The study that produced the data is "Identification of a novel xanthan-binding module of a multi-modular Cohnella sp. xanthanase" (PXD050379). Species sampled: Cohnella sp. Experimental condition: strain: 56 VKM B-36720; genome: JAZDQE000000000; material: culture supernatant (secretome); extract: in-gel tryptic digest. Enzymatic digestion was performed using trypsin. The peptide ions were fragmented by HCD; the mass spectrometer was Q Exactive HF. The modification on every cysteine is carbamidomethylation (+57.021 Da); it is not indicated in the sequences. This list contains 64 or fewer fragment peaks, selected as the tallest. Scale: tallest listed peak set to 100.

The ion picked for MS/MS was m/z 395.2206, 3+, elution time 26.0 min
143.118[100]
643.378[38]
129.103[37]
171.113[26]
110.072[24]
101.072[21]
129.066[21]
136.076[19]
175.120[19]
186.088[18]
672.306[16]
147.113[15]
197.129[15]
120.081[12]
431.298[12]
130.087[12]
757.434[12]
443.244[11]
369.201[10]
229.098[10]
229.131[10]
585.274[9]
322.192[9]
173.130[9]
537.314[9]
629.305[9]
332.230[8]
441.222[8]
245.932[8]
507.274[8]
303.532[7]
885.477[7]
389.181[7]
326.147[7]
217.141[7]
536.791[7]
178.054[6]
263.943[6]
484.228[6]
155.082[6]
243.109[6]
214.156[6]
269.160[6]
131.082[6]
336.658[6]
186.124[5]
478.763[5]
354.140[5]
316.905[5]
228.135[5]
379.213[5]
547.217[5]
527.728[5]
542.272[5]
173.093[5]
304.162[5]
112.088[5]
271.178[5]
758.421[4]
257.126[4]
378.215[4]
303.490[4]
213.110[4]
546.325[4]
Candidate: GLGAGANPDVGKK 0.99
PTMs: none | Elemental formula: C50H86N16O17 | Monoisotopic mass: 1182.6357 Da | Mass error: +3.6 ppm | Matched intensity: 46% | Protein match: Cell division protein FtsZ (ftsZ, A0ABT6TJY6) | Precursor neutral mass: 1182.640 Da | Stretches of unproven order: G1-L2, G5-A6, G11-K12
Peak labels:
129.103 → y1-18
130.087 → y1-17
143.118 → a2
147.113 → y1
171.113 → b2
186.088 → int GAG
228.135 → b3
243.109 → int GAN
257.126 → int GAGA
322.192 → y6^2+
332.230 → y3
379.213 → y7^2+
431.298 → y4
443.244 → y9^2+
478.763 → y10^2+
507.274 → y11^2+
546.325 → y5
643.378 → y6
885.477 → y9